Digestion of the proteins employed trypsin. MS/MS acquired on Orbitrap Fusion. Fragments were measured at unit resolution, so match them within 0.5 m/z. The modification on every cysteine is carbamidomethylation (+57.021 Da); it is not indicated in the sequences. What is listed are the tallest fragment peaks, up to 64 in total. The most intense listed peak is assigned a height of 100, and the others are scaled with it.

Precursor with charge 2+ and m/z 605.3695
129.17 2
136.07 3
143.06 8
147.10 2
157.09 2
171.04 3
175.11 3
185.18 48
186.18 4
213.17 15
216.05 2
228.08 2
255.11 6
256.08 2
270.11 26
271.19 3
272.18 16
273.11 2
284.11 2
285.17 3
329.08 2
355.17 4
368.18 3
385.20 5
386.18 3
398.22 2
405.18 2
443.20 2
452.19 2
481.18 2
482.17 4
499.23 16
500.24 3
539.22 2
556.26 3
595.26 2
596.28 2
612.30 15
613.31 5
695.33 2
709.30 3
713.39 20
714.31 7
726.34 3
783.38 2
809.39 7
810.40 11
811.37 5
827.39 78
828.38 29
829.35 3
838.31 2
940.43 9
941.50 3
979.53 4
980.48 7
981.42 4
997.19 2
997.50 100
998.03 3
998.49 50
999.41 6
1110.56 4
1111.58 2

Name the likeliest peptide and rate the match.
VIGINTLNLPR
Est. probability: 0.99
Next best: none close

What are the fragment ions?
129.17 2 n/a
136.07 3 n/a
143.06 8 n/a
147.10 2 n/a
157.09 2 y1-18
171.04 3 n/a
175.11 3 y1
185.18 48 a2
186.18 4 n/a
213.17 15 b2
216.05 2 n/a
228.08 2 n/a
255.11 6 y2-17
256.08 2 n/a
270.11 26 b3
271.19 3 n/a
272.18 16 y2
273.11 2 n/a
284.11 2 n/a
285.17 3 n/a
329.08 2 n/a
355.17 4 a4
368.18 3 y3-17
385.20 5 y3
386.18 3 n/a
398.22 2 n/a
405.18 2 n/a
443.20 2 n/a
452.19 2 n/a
481.18 2 y4-18
482.17 4 y4-17
499.23 16 y4
500.24 3 y4 M+1
539.22 2 n/a
556.26 3 n/a
595.26 2 y5-17
596.28 2 parent-18^2+
612.30 15 y5
613.31 5 y5 M+1
695.33 2 y6-18
709.30 3 n/a
713.39 20 y6
714.31 7 y6 M+1
726.34 3 n/a
783.38 2 n/a
809.39 7 y7-18
810.40 11 y7-17
811.37 5 y7-17 M+1
827.39 78 y7
828.38 29 y7 M+1
829.35 3 n/a
838.31 2 n/a
940.43 9 y8
941.50 3 y8 M+1
979.53 4 y9-18
980.48 7 y9-17
981.42 4 y9-17 M+1
997.19 2 n/a
997.50 100 y9
998.03 3 n/a
998.49 50 n/a
999.41 6 n/a
1110.56 4 y10
1111.58 2 y10 M+1